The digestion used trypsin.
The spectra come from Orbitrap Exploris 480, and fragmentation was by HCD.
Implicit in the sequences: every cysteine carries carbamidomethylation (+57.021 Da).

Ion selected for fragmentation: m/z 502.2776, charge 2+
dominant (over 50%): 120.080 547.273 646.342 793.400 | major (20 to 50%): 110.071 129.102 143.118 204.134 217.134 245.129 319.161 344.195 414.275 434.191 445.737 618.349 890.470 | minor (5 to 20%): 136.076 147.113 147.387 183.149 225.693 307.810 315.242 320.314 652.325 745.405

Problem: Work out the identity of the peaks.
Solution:
| m/z | ion |
|---|---|
| 147.113 | y1 +K |
| 204.134 | y2 +G |
| 319.161 | y3 +D |
| 434.191 | y4 +N[Deamidated] |
| 547.273 | y5 +I |
| 646.342 | y6 +V |
| 793.400 | y7 +F |
| 890.470 | y8 +P |
| 445.737 | y8++ |
| 129.102 | y1-H2O |
| 183.149 | a2 |
| 217.134 | internal-PF-CO |
| 245.129 | internal-PF |
| 344.195 | internal-PFV |
| 120.080 | Imm-F |

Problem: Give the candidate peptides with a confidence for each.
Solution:
* LPFVIN[Deamidated]DGK | high, 99%

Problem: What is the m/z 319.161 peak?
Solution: Assignment for m/z 319.161: y3, i.e. the last 3 residues (DGK), charge 1+.

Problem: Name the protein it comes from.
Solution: Neuronal pentraxin-1 (Nptx1, P47971), residues 303 to 311.

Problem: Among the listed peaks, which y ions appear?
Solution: y1, y2, y3, y4, y5, y6, y7 and y8.